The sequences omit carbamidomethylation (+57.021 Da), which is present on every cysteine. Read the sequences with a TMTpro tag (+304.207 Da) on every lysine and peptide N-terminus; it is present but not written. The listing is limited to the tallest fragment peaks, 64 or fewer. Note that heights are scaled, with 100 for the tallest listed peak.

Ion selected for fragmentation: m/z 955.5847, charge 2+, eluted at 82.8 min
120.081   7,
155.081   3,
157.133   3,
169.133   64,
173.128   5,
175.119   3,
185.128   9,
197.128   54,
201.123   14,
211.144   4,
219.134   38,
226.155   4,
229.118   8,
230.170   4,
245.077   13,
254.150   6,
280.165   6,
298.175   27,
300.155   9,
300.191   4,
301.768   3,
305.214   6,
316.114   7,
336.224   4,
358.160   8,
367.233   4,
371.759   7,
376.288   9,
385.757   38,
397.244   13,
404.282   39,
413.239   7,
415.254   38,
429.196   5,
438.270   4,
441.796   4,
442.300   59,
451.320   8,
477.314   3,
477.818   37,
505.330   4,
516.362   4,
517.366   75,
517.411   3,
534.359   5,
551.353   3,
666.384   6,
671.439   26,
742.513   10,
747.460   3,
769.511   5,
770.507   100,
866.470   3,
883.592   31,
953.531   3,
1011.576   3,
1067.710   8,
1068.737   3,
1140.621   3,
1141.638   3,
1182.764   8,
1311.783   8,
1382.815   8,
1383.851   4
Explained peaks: y2+ = 219.13; y4+ = 415.25; b1+ = 404.28; b2+ = 517.37; b4+ = 671.44; b5+ = 770.51; b6+ = 883.59; b8+ = 1067.71; b10+ = 1311.78; b11+ = 1382.82; y2-H2O+ = 201.12; y3-H2O+ = 300.19; y4-H2O+ = 397.24; a1+ = 376.29; a5+ = 742.51; PG internal = 155.08; IA-CO internal = 157.13; PV-CO internal = 169.13; IA internal = 185.13; PV internal = 197.13; LP internal = 211.14; LD internal = 229.12; DE internal = 245.08; PGV internal = 254.15; PVT-H2O internal = 280.17; PVT internal = 298.18; ALD internal = 300.16; DEA internal = 316.11; LDE internal = 358.16; LPGV internal = 367.23; IALD internal = 413.24; ALDE internal = 429.20; PGVIA internal = 438.27; PGVIAL internal = 551.35; whole tag = 305.21
ID: VLPGVIALDEAIPVTV - high, 99%
Formula: C83[13C]7H153N17[15N]2O25; Calculated mass: 1909.1461 Da; Precursor mass error: +4.6 ppm; Bond coverage: 10 of 15; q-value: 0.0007; Protein match: Phosphoglycerate kinase 1, chloroplastic (PGK1, Q9LD57); Position in protein: 466-481; Neutral mass: 1909.155 Da; Order taken from the database: P3-G4, A7-L8, D9-E10, P13-V14, T15-V16

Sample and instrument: Taxonomy: Arabidopsis thaliana. Conditions of this sample: material: seedlings; medium: MS solid medium. Proteins were cut into peptides with trypsin. Measured on Q Exactive HF (HCD).